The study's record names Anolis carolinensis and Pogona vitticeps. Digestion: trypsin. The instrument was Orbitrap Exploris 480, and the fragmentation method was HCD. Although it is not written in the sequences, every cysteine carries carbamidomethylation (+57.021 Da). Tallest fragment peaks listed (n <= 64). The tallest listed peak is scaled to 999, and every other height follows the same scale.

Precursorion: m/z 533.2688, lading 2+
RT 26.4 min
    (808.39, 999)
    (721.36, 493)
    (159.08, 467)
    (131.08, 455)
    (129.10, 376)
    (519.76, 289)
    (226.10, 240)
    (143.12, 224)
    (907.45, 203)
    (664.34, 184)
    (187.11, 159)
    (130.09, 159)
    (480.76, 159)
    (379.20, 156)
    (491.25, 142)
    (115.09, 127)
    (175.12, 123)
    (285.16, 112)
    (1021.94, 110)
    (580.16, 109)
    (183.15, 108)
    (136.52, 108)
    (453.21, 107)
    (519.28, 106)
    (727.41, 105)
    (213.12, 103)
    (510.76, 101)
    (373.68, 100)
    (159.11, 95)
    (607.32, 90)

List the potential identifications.
1. SAVSGGVEMTK (prob. 0.99)

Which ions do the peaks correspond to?
- 129.10: y1-H2O
- 130.09: y1-NH3
- 131.08: a2
- 159.08: b2
- 159.11: int. VS-CO
- 187.11: int. VS
- 379.20: y3
- 607.32: y5
- 664.34: y6
- 721.36: y7
- 808.39: y8
- 907.45: y9

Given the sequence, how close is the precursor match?
The calculated m/z is 533.2659, so the error is +5.5 ppm.